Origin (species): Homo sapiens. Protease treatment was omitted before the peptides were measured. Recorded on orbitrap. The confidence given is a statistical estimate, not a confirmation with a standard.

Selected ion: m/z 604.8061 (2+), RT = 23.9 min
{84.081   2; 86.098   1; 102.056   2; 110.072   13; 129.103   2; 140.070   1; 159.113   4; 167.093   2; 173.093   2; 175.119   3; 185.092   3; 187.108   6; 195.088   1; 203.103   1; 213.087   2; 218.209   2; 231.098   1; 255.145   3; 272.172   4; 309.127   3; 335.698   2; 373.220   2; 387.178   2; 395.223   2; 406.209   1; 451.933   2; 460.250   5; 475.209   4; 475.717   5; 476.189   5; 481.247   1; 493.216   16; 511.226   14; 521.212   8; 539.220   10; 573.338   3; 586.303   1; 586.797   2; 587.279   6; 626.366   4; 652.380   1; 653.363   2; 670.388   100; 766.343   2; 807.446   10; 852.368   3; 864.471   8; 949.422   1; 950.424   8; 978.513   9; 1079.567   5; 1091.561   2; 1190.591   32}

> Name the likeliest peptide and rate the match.
ETNGHPLSTPR (secure)

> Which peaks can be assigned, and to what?
y1 +R 175.119
y2 +P 272.172
y3 +T 373.220
y4 +S 460.250
y5 +L 573.338
y6 +P 670.388
y6++ 335.698
y7 +H 807.446
y8 +G 864.471
y9 +N 978.513
y10 +T 1079.567
b2 +ET 231.098
b5 +NGH 539.220
y2-NH3 255.145
y6-H2O 652.380
y6-NH3 653.363
y7-H2O++ 395.223
y9-NH3++ 481.247
b2-H2O 213.087
b5-H2O 521.212
a1 102.056
a2 203.103
a5 511.226
int GH-CO 167.093
int GH 195.088
imm(L/I) 86.098
imm(H) 110.072

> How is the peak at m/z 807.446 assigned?
m/z: 807.446 | Ion: y7 | Description: the last 7 residues (HPLSTPR), charge 1+